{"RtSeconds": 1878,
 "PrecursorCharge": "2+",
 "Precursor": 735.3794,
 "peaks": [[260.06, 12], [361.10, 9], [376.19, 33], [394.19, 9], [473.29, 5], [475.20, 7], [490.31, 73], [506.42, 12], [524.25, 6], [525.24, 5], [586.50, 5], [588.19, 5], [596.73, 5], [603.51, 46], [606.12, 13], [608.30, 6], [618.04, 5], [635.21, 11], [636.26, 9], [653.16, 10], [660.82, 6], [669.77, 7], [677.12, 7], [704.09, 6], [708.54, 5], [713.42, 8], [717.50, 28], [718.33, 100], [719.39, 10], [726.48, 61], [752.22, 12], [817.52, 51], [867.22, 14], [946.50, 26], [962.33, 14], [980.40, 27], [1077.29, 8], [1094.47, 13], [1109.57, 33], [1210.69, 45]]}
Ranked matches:
1) MQTYEVDLNK[TMT6plex] 99%
Mods: a TMT 6/10/11-plex tag on K10 | Formula: C61[13C]4H105N14[15N]O21S | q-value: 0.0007 | Neutral mass: 1468.744 Da
Matched peaks: b2 at 260.06, b3 at 361.10, y1 at 376.19, y2-NH3 at 473.29, y2 at 490.31, b4 at 524.25, y8-H2O^2+ at 596.73, y3 at 603.51, y8^2+ at 606.12, b5-H2O at 635.21, b5 at 653.16, y9-H2O^2+ at 660.82, y9^2+ at 669.77, y4 at 718.33, y4 iso1 at 719.39, parent-H2O^2+ at 726.48, b6 at 752.22, y5 at 817.52, b7 at 867.22, y6 at 946.50, b8-H2O at 962.33, b8 at 980.40, b9-NH3 at 1077.29, b9 at 1094.47, y7 at 1109.57, y8 at 1210.69

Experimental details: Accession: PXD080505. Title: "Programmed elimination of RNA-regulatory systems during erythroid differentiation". The study's record names Homo sapiens and Mus musculus. Sorted reticulocytes lysed in urea, reduced/alkylated, chloroform-methanol precipitated, Trypsin/LysC digested, TMT labeled, pooled, basic pH reversed-phase fractionated (12 fractions), nanoLC on Accucore C18, Orbitrap Lumos/Ascend with FAIMS in SPS-MS3 mode. Experimental condition: material: sorted blood reticulocytes; method: TMT multiplexed, SPS-MS3 with FAIMS; fraction: BPRP fraction 08. Proteolysis: trypsin. These are CID spectra. Fragment tolerance: 0.5 m/z.